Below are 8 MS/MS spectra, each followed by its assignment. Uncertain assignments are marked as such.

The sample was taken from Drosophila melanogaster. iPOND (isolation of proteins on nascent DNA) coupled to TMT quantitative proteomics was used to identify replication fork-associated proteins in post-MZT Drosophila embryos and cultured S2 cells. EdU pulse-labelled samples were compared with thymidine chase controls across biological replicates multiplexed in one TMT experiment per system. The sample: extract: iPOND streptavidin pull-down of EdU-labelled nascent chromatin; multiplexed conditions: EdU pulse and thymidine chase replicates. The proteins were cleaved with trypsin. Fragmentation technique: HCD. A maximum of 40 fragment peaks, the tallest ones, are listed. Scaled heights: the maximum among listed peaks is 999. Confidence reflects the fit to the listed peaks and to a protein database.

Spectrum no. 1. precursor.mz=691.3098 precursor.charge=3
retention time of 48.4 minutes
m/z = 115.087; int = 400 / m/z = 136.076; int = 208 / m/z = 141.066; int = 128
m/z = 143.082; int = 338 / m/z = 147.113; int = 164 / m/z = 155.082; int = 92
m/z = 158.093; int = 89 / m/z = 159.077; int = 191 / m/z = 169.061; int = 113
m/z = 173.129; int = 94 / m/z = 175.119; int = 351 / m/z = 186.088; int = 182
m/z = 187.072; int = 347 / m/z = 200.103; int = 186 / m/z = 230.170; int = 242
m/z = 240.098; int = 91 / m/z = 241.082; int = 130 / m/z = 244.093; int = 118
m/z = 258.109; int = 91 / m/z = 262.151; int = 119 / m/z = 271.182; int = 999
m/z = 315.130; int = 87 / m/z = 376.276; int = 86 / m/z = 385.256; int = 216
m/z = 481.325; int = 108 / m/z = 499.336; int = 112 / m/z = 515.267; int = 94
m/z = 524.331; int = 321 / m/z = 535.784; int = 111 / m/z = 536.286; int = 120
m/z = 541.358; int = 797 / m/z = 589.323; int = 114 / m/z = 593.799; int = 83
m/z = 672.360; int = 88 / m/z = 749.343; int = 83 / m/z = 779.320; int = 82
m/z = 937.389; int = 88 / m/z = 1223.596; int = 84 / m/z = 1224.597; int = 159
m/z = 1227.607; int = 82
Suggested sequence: AAGEGQEEDDAEVDDPRLR
Certainty: more likely than not, 80%
Lower-ranked matches: anything else (less likely, 20%)
Ions assigned: y1+ = 175.119 | y4+ = 541.358 | y4++ = 271.182 | y9++ = 535.784 | b2+ = 143.082 | b3+ = 200.103 | y1-NH3+ = 158.093 | y4-NH3+ = 524.331 | a2+ = 115.087 | internal GE-CO = 159.077 | internal GE-H2O = 169.061 | internal GQ = 186.088 | internal GE = 187.072 | internal QE-H2O = 240.098 | internal GEG = 244.093 | internal QE = 258.109 | internal EGQ = 315.130 | y9++ isotope = 536.286

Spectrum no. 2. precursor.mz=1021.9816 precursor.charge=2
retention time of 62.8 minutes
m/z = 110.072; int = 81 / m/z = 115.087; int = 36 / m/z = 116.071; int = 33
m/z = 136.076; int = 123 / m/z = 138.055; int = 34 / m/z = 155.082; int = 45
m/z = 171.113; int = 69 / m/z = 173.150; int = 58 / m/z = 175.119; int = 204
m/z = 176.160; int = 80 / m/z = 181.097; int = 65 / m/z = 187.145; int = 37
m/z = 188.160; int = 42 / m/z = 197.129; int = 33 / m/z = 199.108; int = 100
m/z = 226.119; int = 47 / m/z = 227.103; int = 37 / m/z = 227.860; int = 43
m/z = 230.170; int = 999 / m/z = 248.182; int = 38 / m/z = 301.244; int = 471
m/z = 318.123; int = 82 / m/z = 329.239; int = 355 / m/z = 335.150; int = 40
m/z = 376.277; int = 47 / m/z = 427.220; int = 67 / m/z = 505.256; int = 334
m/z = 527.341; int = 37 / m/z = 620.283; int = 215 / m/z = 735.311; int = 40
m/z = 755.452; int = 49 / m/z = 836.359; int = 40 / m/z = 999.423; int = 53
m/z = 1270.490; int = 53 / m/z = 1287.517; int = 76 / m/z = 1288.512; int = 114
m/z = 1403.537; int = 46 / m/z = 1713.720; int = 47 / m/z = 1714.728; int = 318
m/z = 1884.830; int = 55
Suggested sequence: (+229.16)-VPTIDQC(+57.02)YTDDAVC(+57.02)R at M+1
Certainty: almost certain, 99%
Ions assigned: y1+ = 175.119 | y2+ = 335.150 | y4+ = 505.256 | y5+ = 620.283 | y6+ = 735.311 | y7+ = 836.359 | y8+ = 999.423 | y10+ = 1287.517 | y14+ = 1713.720 | b1+ = 329.239 | b3+ = 527.341 | b5+ = 755.452 | y2-NH3+ = 318.123 | y10-NH3+ = 1270.490 | a1+ = 301.244 | internal AV = 171.113 | internal PT-H2O = 181.097 | internal PT = 199.108 | internal PTID = 427.220 | imm. Y = 136.076 | cleaved tag = 230.170 | y10+ isotope = 1288.512 | y14+ isotope = 1714.728

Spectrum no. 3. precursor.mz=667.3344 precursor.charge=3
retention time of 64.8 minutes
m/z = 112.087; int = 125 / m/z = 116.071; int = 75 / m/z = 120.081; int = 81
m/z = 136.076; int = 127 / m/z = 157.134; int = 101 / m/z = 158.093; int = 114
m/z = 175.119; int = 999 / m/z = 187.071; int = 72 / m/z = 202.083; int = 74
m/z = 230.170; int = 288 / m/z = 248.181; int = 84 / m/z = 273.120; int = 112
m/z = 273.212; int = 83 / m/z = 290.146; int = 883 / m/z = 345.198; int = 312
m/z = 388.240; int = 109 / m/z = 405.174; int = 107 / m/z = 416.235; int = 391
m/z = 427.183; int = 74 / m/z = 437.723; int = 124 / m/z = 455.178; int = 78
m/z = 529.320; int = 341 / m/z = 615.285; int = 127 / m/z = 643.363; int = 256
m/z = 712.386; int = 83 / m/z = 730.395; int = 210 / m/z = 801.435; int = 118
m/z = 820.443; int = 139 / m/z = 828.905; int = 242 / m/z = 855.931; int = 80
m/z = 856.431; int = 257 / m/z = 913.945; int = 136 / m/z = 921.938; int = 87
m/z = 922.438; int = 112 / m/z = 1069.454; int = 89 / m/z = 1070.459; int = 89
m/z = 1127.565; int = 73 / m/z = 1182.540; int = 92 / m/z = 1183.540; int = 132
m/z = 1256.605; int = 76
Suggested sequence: (+229.16)-DALNSALDD(-18.01)ELARDDR
Certainty: about even, 45%
Lower-ranked matches: (+229.16)-DALNSALD(-18.01)DELARDDR (about even, 45%); anything else (less likely, 10%)
Ions assigned, taking the likeliest candidate: y1+ = 175.119 | y2+ = 290.146 | y3+ = 405.174 | y7++ = 437.723 | b1+ = 345.198 | b2+ = 416.235 | b3+ = 529.320 | b4+ = 643.363 | b5+ = 730.395 | b6+ = 801.435 | b14++ = 855.931 | y1-NH3+ = 158.093 | y2-NH3+ = 273.120 | y5-NH3+ = 615.285 | y7-H2O+ = 856.431 | y9-NH3+ = 1069.454 | y10-NH3+ = 1182.540 | b5-H2O+ = 712.386 | a2+ = 388.240 | internal NS = 202.083 | internal LDD(-18.01)E = 455.178 | imm. R-NH3 = 112.087 | cleaved tag = 230.170 | y9-NH3+ isotope = 1070.459 | y10-NH3+ isotope = 1183.540

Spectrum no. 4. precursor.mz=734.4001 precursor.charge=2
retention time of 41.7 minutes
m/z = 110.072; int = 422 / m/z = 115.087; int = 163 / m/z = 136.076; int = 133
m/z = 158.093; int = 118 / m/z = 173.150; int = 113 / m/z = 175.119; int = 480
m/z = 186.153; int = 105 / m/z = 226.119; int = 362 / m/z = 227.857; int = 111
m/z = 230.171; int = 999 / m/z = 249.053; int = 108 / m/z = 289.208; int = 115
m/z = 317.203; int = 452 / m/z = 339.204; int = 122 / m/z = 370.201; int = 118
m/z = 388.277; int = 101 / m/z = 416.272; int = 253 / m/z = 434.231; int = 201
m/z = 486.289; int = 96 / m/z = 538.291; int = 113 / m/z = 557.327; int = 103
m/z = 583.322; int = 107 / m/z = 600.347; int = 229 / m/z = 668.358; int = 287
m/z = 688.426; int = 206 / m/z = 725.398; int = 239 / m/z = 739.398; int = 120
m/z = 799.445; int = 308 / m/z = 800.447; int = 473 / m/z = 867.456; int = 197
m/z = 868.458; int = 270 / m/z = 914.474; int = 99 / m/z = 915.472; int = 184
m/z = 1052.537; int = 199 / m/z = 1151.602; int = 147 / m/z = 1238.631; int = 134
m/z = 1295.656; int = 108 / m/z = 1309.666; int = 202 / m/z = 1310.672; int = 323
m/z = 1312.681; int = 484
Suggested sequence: (+229.16)-SVHDAQPQISR at M+1
Certainty: almost certain, 99%
Ions assigned: y1+ = 175.119 | y5+ = 600.347 | y7+ = 799.445 | y8+ = 914.474 | b1+ = 317.203 | b2+ = 416.272 | b4+ = 668.358 | b5+ = 739.398 | b5++ = 370.201 | b6+ = 867.456 | b6++ = 434.231 | y1-NH3+ = 158.093 | y5-NH3+ = 583.322 | a1+ = 289.208 | a2+ = 388.277 | internal QP = 226.119 | internal PQI = 339.204 | imm. H = 110.072 | cleaved tag = 230.171 | y7+ isotope = 800.447 | b6+ isotope = 868.458 | y8+ isotope = 915.472

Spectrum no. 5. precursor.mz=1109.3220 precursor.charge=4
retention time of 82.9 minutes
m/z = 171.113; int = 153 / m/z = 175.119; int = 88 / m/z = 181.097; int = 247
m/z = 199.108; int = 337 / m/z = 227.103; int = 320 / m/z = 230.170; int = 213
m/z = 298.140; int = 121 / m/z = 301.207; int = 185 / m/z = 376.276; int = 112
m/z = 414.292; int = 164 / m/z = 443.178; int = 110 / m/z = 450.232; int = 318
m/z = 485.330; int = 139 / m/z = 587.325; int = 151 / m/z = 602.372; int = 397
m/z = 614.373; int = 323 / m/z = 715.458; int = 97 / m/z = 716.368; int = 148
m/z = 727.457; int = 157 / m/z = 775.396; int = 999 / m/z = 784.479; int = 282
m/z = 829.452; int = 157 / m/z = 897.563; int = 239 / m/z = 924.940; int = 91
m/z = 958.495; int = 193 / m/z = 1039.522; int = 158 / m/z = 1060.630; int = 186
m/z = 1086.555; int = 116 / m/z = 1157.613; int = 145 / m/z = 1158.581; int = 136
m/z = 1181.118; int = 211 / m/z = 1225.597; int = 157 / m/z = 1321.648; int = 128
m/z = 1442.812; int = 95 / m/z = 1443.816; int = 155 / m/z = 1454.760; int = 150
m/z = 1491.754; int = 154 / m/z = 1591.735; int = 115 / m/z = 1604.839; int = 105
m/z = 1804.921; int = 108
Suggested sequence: ELDELEQENFDK(+229.16)EIIGIPEPTPTLPEAPTEDLPEK(+229.16)
Certainty: about even, 60%
Lower-ranked matches: anything else (about even, 40%)
Ions assigned: y1+ = 376.276 | y3+ = 602.372 | y4+ = 715.458 | y11+ = 1454.760 | b13++ = 924.940 | cleaved tag = 230.170

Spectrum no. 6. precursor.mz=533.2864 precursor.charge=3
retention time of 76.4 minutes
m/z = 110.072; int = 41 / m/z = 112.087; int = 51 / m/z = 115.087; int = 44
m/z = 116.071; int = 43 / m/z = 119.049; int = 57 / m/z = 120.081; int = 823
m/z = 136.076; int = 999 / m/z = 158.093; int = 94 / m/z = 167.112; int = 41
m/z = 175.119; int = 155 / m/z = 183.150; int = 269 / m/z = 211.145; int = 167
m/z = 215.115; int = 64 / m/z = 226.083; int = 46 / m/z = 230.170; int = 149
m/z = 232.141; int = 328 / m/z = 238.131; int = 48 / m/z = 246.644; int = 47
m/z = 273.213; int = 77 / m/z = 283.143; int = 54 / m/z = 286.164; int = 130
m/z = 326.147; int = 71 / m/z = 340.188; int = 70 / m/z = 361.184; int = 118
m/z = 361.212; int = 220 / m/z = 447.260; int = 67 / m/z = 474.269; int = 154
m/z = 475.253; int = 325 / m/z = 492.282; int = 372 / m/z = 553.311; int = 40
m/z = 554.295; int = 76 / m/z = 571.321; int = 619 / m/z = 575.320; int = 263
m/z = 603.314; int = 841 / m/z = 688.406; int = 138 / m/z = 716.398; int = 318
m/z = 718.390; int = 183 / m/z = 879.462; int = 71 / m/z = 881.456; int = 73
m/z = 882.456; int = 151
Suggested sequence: (+229.16)-MNQLYFPLEGR at M+1
Certainty: almost certain, 99%
Ions assigned: y1+ = 175.119 | y2+ = 232.141 | y3+ = 361.184 | y4+ = 474.269 | y5+ = 571.321 | y5++ = 286.164 | y6+ = 718.390 | y7+ = 881.456 | b1+ = 361.212 | b2+ = 475.253 | b3+ = 603.314 | b4+ = 716.398 | b5+ = 879.462 | y1-NH3+ = 158.093 | y2-NH3+ = 215.115 | y5-H2O+ = 553.311 | y5-NH3+ = 554.295 | a2+ = 447.260 | a3+ = 575.320 | a4+ = 688.406 | internal PL-CO = 183.150 | internal PL = 211.145 | internal PLE = 340.188 | imm. R-NH3 = 112.087 | imm. F = 120.081 | imm. Y = 136.076 | cleaved tag = 230.170 | y7+ isotope = 882.456

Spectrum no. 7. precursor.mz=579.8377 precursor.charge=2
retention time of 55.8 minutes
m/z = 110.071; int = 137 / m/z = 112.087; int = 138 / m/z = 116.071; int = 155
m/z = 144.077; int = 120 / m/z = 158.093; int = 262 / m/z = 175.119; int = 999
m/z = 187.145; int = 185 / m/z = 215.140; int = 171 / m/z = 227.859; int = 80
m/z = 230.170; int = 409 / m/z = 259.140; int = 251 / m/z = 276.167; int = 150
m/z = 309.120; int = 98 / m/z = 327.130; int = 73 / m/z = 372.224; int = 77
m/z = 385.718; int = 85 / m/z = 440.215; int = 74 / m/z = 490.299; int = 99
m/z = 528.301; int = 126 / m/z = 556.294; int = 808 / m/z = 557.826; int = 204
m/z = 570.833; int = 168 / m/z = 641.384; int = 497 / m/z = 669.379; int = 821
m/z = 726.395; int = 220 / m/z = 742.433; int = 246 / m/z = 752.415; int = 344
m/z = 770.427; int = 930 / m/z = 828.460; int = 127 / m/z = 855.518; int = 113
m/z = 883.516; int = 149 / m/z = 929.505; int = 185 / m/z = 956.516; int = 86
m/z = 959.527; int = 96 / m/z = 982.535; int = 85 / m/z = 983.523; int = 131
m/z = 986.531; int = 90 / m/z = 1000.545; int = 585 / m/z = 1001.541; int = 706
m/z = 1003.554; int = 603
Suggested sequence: (+229.16)-TD(-18.01)AGLTITR
Certainty: highly likely, 85%
Lower-ranked matches: anything else (less likely, 15%)
Mass error: +0.1 ppm
Ions assigned: y1+ = 175.119 | y2+ = 276.167 | y4+ = 490.299 | y8+ = 828.460 | b4+ = 556.294 | b5+ = 669.379 | b6+ = 770.427 | b7+ = 883.516 | y1-NH3+ = 158.093 | y2-NH3+ = 259.140 | y3-NH3+ = 372.224 | b6-H2O+ = 752.415 | a4+ = 528.301 | a5+ = 641.384 | a6+ = 742.433 | a7+ = 855.518 | p-H2O++ = 570.833 | internal LT-CO = 187.145 | internal LT = 215.140 | imm. R-NH3 = 112.087 | cleaved tag = 230.170

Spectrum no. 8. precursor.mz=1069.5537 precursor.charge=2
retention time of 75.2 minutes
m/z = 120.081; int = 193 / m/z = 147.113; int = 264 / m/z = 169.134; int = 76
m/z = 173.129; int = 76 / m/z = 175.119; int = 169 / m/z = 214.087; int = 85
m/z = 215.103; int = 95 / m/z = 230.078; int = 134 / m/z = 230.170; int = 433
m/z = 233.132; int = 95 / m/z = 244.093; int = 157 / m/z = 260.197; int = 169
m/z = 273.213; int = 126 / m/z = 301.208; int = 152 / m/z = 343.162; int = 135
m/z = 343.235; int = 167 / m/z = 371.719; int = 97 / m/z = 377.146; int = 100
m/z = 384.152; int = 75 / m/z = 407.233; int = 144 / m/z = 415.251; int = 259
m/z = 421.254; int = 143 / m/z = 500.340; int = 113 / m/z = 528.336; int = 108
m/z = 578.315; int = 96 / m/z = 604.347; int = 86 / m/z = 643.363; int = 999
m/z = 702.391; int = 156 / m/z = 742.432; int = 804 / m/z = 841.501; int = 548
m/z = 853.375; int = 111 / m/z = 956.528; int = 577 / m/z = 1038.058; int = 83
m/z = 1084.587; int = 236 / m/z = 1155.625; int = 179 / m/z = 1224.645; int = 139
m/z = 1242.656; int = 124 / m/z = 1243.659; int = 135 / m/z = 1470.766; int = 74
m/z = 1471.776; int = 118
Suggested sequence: (+229.16)-NFSC(+57.02)DLLIGADGANSVVR at M+1
Certainty: about even, 60%
Lower-ranked matches: (+229.16)-HYHEVVGDIIC(+57.02)PSQVR (less likely, 5%); anything else (less likely, 35%)
Ions assigned, taking the likeliest candidate: y1+ = 175.119 | y7+ = 702.391 | b3+ = 578.315 | b5+ = 853.375 | imm. F = 120.081 | cleaved tag = 230.170